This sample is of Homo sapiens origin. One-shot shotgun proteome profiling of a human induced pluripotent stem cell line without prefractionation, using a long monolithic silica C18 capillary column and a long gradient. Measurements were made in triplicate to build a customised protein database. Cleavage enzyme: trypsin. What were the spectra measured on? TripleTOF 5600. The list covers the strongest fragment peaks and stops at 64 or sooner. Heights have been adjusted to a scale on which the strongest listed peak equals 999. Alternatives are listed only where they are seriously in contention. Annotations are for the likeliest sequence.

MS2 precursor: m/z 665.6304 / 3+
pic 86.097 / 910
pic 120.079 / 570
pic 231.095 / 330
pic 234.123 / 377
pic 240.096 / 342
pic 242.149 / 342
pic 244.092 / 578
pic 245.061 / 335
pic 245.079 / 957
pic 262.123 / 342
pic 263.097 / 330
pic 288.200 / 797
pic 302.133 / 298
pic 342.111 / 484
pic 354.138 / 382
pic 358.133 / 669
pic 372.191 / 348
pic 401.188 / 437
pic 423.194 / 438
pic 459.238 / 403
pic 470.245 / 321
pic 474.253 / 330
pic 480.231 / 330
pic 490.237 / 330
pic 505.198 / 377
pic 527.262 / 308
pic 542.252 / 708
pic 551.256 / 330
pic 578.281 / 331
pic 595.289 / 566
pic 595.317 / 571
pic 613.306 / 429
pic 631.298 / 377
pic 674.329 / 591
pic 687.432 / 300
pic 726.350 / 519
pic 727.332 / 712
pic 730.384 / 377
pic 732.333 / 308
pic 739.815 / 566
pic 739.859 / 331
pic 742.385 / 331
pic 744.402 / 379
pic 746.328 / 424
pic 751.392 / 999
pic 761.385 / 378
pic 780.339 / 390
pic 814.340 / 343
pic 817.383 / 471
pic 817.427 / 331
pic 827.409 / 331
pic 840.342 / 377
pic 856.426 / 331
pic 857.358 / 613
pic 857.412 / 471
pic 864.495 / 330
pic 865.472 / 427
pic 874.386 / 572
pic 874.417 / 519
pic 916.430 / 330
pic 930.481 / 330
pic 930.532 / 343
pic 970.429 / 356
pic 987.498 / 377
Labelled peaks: [(245.079, "y2-H2O"), (86.097, "imm(L/I)"), (727.332, "b7"), (542.252, "b5"), (358.133, "b3"), (244.092, "b2"), (120.079, "imm(F)"), (595.289, "b6-H2O"), (874.417, "b8"), (613.306, "b6"), (987.498, "b9")]
Call: NENLAANFLLQQNFDED (very likely, 90%)
Chemical formula: C86H127N23O32
Mass error: -16.2 ppm
Intensity explained: 25%
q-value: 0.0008